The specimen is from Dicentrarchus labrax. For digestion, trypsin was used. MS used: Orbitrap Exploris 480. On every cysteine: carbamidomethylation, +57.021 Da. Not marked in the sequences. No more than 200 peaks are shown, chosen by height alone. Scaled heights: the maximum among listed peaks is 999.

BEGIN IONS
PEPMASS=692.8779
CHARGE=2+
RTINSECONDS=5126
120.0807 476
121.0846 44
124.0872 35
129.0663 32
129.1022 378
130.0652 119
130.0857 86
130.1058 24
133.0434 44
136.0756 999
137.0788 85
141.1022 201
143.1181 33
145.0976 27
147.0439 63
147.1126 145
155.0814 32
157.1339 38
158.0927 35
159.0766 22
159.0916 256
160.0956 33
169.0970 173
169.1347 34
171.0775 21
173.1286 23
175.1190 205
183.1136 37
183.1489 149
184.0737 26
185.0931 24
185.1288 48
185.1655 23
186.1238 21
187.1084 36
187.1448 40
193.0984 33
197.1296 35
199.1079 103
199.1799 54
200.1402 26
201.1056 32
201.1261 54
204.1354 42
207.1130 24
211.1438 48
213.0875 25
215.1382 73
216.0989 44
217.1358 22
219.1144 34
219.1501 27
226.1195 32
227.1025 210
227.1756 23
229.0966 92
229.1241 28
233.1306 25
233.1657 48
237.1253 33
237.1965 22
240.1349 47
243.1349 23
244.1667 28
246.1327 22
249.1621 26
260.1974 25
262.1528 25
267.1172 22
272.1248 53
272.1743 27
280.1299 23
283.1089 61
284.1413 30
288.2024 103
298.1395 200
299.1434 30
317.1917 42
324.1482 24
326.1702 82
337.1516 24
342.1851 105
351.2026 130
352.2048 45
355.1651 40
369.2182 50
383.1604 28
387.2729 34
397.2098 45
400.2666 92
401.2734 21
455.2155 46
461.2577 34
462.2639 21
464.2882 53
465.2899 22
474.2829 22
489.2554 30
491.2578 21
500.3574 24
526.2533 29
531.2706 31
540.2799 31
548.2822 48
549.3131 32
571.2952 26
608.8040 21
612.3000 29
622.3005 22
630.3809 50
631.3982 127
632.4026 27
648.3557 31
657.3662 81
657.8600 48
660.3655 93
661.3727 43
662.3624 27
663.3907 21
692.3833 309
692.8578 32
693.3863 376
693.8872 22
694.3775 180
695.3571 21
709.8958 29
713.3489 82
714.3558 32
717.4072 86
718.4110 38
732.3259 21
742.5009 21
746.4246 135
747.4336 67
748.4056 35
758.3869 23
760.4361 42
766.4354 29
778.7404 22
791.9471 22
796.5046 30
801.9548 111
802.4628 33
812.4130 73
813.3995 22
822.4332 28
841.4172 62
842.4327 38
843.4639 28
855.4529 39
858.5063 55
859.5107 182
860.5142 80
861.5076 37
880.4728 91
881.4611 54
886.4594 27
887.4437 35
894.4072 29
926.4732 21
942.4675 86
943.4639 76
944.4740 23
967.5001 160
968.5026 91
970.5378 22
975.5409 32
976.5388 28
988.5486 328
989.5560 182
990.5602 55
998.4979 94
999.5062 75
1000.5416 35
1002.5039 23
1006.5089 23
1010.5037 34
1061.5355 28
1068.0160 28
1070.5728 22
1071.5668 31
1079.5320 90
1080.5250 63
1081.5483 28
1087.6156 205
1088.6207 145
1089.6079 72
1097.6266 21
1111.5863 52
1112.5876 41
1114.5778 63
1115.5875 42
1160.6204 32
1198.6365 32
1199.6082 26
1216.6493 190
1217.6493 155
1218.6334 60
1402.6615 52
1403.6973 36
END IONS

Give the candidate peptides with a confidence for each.
APEVELDMLVIR (99%)

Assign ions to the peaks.
988.5486 y8, 1087.6156 y9, 175.1190 y1, 141.1022 a2, 298.1395 b3, 1216.6493 y10, 989.5560 y8 13C, 859.5107 y7, 169.0970 b2, 1217.6493 y10 13C, 1088.6207 y9 13C, 746.4246 y6, 631.3982 y5, 288.2024 y2, 998.4979 b9, 1079.5320 b10-H2O, 326.1702 internal PEV, 657.3662 y11^2+, 860.5142 y7 13C, 999.5062 b9 13C, 747.4336 y6 13C, 990.5602 y8 13C2, 455.2155 internal PEVE, 397.2098 b4, 158.0927 y1-NH3, 387.2729 y3, 1198.6365 y10-H2O, 648.3557 y11-H2O^2+, 299.1434 b3 13C, 526.2533 b5, 632.4026 y5 13C, 500.3574 y4, 280.1299 b3-H2O, 970.5378 y8-H2O

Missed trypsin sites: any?
None present.

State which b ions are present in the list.
b2, b3, b4, b5 and b9.

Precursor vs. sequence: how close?
Theoretical m/z = 692.8789, thus error = -1.4 ppm.

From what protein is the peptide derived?
Vitellogenin domain-containing protein (apobb.1, A0A8C4GX89), residues 3478 to 3489.